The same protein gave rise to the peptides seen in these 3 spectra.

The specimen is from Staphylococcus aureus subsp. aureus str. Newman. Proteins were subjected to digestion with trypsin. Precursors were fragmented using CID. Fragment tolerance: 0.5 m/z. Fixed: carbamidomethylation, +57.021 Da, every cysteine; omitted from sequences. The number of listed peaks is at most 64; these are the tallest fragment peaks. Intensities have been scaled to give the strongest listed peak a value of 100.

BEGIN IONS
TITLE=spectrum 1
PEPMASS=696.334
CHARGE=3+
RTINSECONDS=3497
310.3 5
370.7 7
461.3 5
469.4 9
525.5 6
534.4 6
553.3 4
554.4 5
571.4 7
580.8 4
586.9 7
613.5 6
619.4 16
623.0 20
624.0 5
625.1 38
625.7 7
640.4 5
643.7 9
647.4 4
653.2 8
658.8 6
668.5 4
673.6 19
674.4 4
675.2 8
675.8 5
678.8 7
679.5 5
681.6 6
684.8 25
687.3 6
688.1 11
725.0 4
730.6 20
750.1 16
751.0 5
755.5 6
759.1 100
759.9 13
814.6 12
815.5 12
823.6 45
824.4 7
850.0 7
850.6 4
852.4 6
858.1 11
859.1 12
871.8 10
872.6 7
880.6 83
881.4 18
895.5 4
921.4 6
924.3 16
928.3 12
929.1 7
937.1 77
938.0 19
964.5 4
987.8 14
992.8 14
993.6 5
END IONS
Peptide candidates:
1. LTLNEGNTPLIHCENM(ox)SK: secure
Fragment assignments: b3-H2O = 310.3 | b5-H2O = 553.3 | b5 = 571.4 | y10(2+) = 623.0 | y16(3+) = 625.1 | y11(2+) = 673.6 | y12(2+) = 730.6 | y13(2+) = 759.1 | y14(2+) = 823.6 | y15(2+) = 880.6 | y7 = 921.4 | y16(2+) = 937.1 | y17(2+) = 987.8

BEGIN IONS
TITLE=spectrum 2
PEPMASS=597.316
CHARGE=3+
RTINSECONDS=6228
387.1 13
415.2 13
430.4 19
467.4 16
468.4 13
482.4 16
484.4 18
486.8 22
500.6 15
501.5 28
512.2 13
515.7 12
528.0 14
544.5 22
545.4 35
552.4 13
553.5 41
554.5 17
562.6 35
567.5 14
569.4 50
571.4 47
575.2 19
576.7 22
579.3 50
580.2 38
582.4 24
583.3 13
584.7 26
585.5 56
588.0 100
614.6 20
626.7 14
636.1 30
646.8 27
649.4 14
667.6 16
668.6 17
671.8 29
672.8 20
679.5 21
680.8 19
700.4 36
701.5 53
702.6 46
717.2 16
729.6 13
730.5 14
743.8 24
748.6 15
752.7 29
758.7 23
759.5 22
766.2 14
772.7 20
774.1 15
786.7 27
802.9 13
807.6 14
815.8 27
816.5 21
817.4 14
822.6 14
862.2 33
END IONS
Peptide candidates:
1. EGVFSEPASNASIAGLIK: secure
Fragment assignments: y4 = 430.4 | y5 = 501.5 | b11(2+) = 545.4 | y12(2+) = 571.4 | y6 = 614.6 | y13(2+) = 636.1 | b6 = 649.4 | y14(2+) = 679.5 | b14(2+) = 680.8 | b15-H2O(2+) = 700.4 | y7 = 701.5 | y8 = 772.7

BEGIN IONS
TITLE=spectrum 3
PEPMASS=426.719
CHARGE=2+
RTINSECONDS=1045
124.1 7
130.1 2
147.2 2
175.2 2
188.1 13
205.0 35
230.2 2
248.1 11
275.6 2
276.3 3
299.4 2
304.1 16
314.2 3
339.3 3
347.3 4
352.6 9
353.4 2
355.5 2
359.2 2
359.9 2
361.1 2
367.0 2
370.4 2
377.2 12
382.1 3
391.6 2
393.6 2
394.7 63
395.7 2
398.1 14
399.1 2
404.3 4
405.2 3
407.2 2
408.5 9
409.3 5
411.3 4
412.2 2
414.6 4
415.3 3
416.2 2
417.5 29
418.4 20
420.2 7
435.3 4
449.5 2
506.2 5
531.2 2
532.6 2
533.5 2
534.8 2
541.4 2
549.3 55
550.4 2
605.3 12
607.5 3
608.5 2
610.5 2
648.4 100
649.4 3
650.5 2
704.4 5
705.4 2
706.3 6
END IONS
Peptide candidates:
1. GM(ox)VMAVTK: secure
Fragment assignments: y1-NH3 = 130.1 | y1 = 147.2 | b2-NH3 = 188.1 | b2 = 205.0 | y2-H2O = 230.2 | y2 = 248.1 | b3 = 304.1 | y3 = 347.3 | y7(2+) = 398.1 | parent-H2O(2+) = 417.5 | b4 = 435.3 | b5 = 506.2 | y5-H2O = 531.2 | y5 = 549.3 | y5+i = 550.4 | b6 = 605.3 | y6 = 648.4 | y6+i = 649.4 | b7 = 706.3

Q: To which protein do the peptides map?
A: Threonine synthase (thrC, A0A0H3KG89).

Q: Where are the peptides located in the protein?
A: LTLNEGNTPLIHCENMSK (24-41), GMVMAVTK (64-71), EGVFSEPASNASIAGLIK (282-299).

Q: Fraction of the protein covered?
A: 44 of 353 residues; coverage 12%.